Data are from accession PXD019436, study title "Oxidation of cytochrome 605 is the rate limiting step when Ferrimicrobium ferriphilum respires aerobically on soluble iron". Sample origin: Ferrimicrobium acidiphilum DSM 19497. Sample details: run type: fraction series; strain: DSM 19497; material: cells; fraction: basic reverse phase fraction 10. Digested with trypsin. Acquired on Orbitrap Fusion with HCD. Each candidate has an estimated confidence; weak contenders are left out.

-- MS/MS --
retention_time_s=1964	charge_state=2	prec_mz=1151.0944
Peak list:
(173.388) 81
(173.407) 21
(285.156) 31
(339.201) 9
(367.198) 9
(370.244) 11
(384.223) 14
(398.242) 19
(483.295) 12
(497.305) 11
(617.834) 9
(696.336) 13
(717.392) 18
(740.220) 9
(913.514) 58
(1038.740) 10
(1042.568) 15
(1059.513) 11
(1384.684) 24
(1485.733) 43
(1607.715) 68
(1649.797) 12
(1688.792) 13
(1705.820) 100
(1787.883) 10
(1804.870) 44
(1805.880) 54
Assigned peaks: 717.392 [y6+]; 913.514 [y8+]; 1384.684 [y12+]; 1705.820 [y15+]; 1804.870 [y16+]; 285.156 [b3+]; 398.242 [b4+]; 497.305 [b5+]; 1485.733 [b14+]; 1688.792 [y15-NH3+]; 370.244 [a4+]; 384.223 [int(GNIV)]; 1805.880 [y16+ 13C]
Rank 1: LGNIVVGYTNNNEPVTAEQLR
Est. probability: 0.90
Modified residues: none | Mass error: -0.8 ppm | Matched intensity: 60% | Bond coverage: 8 of 20 | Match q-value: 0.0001 | Source protein: Formate--tetrahydrofolate ligase (fhs, A0A0D8FUQ0) | Species: Ferrimicrobium acidiphilum | Observed mass: 2300.174 Da